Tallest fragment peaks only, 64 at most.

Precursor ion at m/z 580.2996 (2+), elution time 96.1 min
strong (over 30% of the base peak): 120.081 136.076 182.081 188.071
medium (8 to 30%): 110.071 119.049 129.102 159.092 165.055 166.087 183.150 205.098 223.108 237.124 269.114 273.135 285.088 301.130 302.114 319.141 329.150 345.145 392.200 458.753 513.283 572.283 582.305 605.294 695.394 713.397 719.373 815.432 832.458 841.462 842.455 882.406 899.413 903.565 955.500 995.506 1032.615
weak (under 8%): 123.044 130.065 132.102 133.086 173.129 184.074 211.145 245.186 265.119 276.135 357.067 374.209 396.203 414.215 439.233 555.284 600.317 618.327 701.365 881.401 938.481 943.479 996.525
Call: HYLVSLQNW (confidence 0.99)
Mods: none
Formula: C55H78N14O14
Theoretical neutral mass: 1158.5822 Da
Precursor mass error: +2.1 ppm
Matched intensity: 35%
Bonds covered: 7 of 8
Species: Homo sapiens
Order not shown by the fragments: H1-Y2
Fragment matches: Imm-H 110.071, Imm-Y 136.076, Imm-W 159.092, y1 205.098, a2 273.135, b2 301.130, y2-NH3 302.114, y2 319.141, b3-H2O 396.203, b3 414.215, b4 513.283, b5-H2O 582.305, b5 600.317, b6-H2O 695.394, b6 713.397, b7 841.462, b8-NH3 938.481, b8 955.500

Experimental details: Sample organism: Homo sapiens. The sample: material: primary tumor tissue (large intestine); clinical group: colorectal adenocarcinoma; extract: HLA class I peptides (W6/32 immunoprecipitation). Sample preparation did not include digestion with a protease. Instrument for these spectra: Orbitrap Ascend.